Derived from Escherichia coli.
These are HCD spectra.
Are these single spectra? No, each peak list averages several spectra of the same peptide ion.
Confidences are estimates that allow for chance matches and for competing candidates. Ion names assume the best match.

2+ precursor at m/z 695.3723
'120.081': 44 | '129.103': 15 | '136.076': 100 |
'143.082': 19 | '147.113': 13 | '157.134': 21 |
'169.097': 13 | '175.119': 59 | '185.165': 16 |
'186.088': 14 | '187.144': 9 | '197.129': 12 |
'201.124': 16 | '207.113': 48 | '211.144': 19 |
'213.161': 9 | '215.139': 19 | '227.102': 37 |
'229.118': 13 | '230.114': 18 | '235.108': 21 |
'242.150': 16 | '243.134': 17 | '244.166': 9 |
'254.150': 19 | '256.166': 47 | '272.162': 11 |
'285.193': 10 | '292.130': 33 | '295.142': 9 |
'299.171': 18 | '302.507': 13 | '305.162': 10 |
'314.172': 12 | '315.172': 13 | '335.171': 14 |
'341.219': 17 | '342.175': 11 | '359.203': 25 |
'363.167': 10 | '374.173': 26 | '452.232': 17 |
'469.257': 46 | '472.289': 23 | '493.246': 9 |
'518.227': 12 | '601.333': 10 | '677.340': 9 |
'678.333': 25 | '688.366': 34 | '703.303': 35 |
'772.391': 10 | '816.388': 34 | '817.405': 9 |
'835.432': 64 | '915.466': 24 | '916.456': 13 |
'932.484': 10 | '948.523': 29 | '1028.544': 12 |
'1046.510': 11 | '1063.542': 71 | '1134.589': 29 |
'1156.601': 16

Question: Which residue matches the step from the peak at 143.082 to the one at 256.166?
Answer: The residue mass of leucine or isoleucine (L/I) is 113.084, which matches the gap of 113.084.

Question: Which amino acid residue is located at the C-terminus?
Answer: The residue is arginine (R).

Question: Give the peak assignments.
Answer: 175.119: y1, 359.203: y3, 472.289: y4, 601.333: y5, 688.366: y6, 835.432: y7, 948.523: y8, 1063.542: y9, 1134.589: y10, 143.082: b2, 256.166: b3, 342.175: y3-NH3, 1046.510: y9-NH3, 772.391: b8-NH3, 120.081: imm. F

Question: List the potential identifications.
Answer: AALAN[Deamidated]LFSELPSR 99%

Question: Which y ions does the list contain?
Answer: y1, y3, y4, y5, y6, y7, y8, y9 and y10.

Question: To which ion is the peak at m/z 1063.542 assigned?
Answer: The m/z 1063.542 peak is y9, meaning the last 9 residues (NLFSELPSR), charge 1+.

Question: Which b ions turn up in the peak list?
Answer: b2 and b3.